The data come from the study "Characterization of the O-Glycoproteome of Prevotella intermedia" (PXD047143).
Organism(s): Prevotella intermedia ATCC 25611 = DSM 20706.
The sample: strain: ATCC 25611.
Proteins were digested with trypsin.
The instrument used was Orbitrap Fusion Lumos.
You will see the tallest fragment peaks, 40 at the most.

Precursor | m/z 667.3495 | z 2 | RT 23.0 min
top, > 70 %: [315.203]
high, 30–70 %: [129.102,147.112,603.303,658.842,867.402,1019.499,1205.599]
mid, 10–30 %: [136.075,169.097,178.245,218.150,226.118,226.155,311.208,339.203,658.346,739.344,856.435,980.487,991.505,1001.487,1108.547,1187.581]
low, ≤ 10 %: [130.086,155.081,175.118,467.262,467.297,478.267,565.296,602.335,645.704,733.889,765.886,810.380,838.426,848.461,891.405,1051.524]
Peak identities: 147.11 y1 | 218.15 y2 | 315.20 y3 | 478.27 y4 | 565.30 y5 | 739.34 y6 | 810.38 y7 | 867.40 y8 | 980.49 y9 | 1051.52 y10 | 1108.55 y11 | 1205.60 y12 | 603.30 y12++ | 226.16 b2 | 467.30 b5 | 856.44 b9 | 1019.50 b10 | 1187.58 b12 | 129.10 y1-H2O | 130.09 y1-NH3 | 838.43 b9-H2O | 1001.49 b10-H2O | 991.51 a10 | 658.35 p-H2O++ | 658.84 p-NH3++ | 155.08 internal PG | 169.10 internal PA | 226.12 internal PGA | 339.20 internal PGAI | 467.26 internal PGAIGA | 136.08 imm Y
Candidates: {"KPGAIGAC[Propionamide]SYPAK": "very likely"}
Mods: propionamide on C8
Molecular formula: C59H96N16O17S
Theoretical neutral mass: 1332.6860 Da
Precursor error: -1.2 ppm
Bonds covered: 12 of 12
Species: Prevotella intermedia
Measured neutral mass: 1332.684 Da